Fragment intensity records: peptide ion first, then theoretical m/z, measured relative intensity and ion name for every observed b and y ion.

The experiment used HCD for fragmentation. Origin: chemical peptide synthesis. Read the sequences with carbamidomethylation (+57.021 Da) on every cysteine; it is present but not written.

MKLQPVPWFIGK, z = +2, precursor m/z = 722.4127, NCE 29
147.113 (11) (y1) / 204.134 (47) (y2) / 260.143 (10) (b2) / 317.218 (25) (y3) / 373.227 (15) (b3) /
464.287 (13) (y4) / 501.285 (13) (b4) / 564.307 (7) (b9^2) / 650.366 (2) (y5) / 697.407 (23) (b6) /
747.419 (65) (y6) / 846.487 (3) (y7) / 943.540 (100) (y8) / 980.539 (12) (b8) / 1071.599 (6) (y9) /
1127.607 (22) (b9) / 1184.683 (20) (y10) / 1240.691 (18) (b10) / 1297.713 (2) (b11)

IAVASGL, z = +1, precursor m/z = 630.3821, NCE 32
132.102 (7) (y1) / 185.128 (93) (b2) / 189.123 (27) (y2) / 276.155 (35) (y3) / 284.197 (100) (b3) /
347.193 (21) (y4) / 355.234 (24) (b4) / 442.266 (11) (b5) / 446.261 (14) (y5) / 499.287 (7) (b6) /
517.298 (5) (y6)

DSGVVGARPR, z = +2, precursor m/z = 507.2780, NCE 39
175.119 (18) (y1) / 203.066 (9) (b2) / 260.088 (45) (b3) / 272.172 (26) (y2) / 278.669 (11) (y5^2) /
328.204 (23) (y6^2) / 359.156 (23) (b4) / 377.738 (11) (y7^2) / 406.248 (22) (y8^2) / 428.273 (2) (y3) /
449.764 (100) (y9^2) / 458.225 (2) (b5) / 499.310 (20) (y4) / 556.331 (47) (y5) / 655.400 (47) (y6) /
754.468 (4) (y7) / 811.490 (7) (y8) / 839.437 (2) (b9)

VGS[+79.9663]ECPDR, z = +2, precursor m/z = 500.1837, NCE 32
157.097 (20) (b2) / 175.119 (36) (y1) / 274.118 (14) (y4^2) / 324.096 (6) (b3) / 338.640 (6) (y5^2) /
387.199 (100) (y3) / 547.229 (77) (y4) / 676.272 (20) (y5) / 843.270 (15) (y6) / 900.292 (16) (y7)

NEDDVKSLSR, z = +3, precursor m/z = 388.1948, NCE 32
175.119 (10) (y1) / 231.637 (2) (y4^2) / 244.093 (3) (b2) / 262.151 (41) (y2) / 295.685 (19) (y5^2) /
345.219 (17) (y6^2) / 375.235 (21) (y3) / 402.732 (14) (y7^2) / 460.246 (15) (y8^2) / 462.267 (100) (y4) /
474.147 (1) (b4) / 524.767 (2) (y9^2) / 590.362 (33) (y5) / 689.430 (4) (y6) / 804.457 (2) (y7)

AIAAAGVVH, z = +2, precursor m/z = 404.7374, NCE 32
156.077 (100) (y1) / 185.128 (58) (b2) / 255.145 (71) (y2) / 256.166 (18) (b3) / 327.203 (8) (b4) /
354.214 (5) (y3) / 398.240 (9) (b5) / 411.235 (18) (y4) / 482.272 (28) (y5) / 553.309 (21) (y6) /
624.346 (45) (y7)

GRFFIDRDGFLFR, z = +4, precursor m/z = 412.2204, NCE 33
175.119 (43) (y1) / 214.130 (29) (b2) / 218.139 (3) (y3^2) / 322.187 (100) (y2) / 361.198 (28) (b3) /
435.271 (42) (y3) / 446.743 (6) (b7^2) / 455.748 (36) (y7^2) / 504.257 (43) (b8^2) / 508.267 (48) (b4) /
513.262 (90) (y8^2) / 532.767 (71) (b9^2) / 569.804 (48) (y9^2) / 582.340 (2) (y4) / 606.301 (30) (b10^2) /
621.351 (4) (b5) / 639.361 (11) (y5) / 643.338 (1) (y10^2) / 736.378 (12) (b6) / 754.388 (8) (y6) /
1064.527 (2) (b9)

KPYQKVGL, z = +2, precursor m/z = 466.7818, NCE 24
132.102 (4) (y1) / 189.123 (23) (y2) / 226.155 (18) (b2) / 288.192 (6) (y3) / 354.208 (2) (y6^2) /
372.724 (20) (b6^2) / 401.235 (11) (b7^2) / 402.734 (67) (y7^2) / 416.287 (10) (y4) / 517.277 (11) (b4) /
544.345 (10) (y5) / 645.372 (16) (b5) / 707.409 (32) (y6) / 744.440 (20) (b6) / 801.462 (1) (b7) /
804.461 (100) (y7)